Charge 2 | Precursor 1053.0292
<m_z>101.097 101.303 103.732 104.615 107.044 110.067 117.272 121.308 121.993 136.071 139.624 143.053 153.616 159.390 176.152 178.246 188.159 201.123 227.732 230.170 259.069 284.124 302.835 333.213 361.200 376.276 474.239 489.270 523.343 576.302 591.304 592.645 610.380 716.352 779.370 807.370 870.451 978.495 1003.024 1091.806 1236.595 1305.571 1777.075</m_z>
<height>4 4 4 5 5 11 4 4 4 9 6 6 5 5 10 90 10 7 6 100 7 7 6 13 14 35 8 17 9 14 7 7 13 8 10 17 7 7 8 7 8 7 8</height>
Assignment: [TMT6plex]-MQSAC[Carbamidomethyl]LLSDMESFK[TMT6plex] (99%)
Modified residues: a TMT 6/10/11-plex tag on the N-terminus, carbamidomethylation on C5 and a TMT 6/10/11-plex tag on K14
Elemental formula: C84[13C]8H151N19[15N]2O28S3
Precursor error: +1.4 ppm
Explained intensity: 43%
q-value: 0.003
Marked peaks:
  376.276 y(1)
  523.343 y(2)
  610.380 y(3)
  489.270 b(2)
  576.302 b(3)
  807.370 b(5)
  333.213 a(1)
  779.370 a(5)
  474.239 internal C[Carbamidomethyl]LLS
  230.170 cleaved tag

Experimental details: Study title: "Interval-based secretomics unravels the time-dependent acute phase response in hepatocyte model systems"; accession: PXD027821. The sample originates from Homo sapiens. The sample: material: secretome (cell culture supernatant). Enzymatic digestion was performed using trypsin. Instrument of acquisition: Q Exactive.